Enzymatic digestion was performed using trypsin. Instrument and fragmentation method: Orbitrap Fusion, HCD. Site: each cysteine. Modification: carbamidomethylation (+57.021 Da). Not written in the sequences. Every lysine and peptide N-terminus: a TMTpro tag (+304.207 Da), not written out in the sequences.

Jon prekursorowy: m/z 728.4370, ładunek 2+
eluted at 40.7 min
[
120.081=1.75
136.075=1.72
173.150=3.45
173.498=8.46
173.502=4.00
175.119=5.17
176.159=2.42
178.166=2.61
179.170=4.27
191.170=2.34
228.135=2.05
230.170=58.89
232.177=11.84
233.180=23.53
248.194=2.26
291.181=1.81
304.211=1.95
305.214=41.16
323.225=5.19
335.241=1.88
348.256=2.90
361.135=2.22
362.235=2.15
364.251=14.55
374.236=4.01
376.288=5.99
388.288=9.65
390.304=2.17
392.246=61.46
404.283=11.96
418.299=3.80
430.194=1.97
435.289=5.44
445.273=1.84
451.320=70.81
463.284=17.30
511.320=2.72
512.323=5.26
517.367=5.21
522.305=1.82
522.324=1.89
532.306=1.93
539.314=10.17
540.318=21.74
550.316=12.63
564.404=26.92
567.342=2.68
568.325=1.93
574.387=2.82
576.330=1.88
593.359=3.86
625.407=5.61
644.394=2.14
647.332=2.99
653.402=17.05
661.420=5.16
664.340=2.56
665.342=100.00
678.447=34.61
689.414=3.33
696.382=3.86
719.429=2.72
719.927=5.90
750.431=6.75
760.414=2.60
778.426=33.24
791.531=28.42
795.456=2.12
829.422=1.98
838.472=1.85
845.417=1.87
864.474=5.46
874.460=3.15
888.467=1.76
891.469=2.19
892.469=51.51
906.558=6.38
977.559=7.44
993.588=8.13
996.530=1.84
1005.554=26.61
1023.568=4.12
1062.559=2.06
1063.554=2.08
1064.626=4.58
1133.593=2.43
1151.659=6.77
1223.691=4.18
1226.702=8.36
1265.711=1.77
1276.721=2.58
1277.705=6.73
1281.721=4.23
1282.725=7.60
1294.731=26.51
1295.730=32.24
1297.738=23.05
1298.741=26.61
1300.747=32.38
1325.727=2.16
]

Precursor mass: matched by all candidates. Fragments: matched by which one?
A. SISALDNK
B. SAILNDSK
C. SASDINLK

C. Looking at matched b and y ions, we get 4 for A, 6 for B and 14 for C.

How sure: 99%
Assigned peaks: 228.135 -> internal IN, 305.214 -> intact tag, 364.251 -> a1, 392.246 -> b1, 430.194 -> internal SDIN, 435.289 -> a2, 445.273 -> b2-H2O, 451.320 -> y1, 463.284 -> b2, 522.324 -> a3, 532.306 -> b3-H2O, 550.316 -> b3, 564.404 -> y2, 647.332 -> b4-H2O, 661.420 -> y3-NH3, 665.342 -> b4, 678.447 -> y3, 719.429 -> precursor-H2O++, 719.927 -> precursor-NH3++, 750.431 -> a5, 760.414 -> b5-H2O, 778.426 -> b5, 791.531 -> y4, 864.474 -> a6, 874.460 -> b6-H2O, 892.469 -> b6, 906.558 -> y5, 977.559 -> a7, 993.588 -> y6, 1005.554 -> b7, 1064.626 -> y7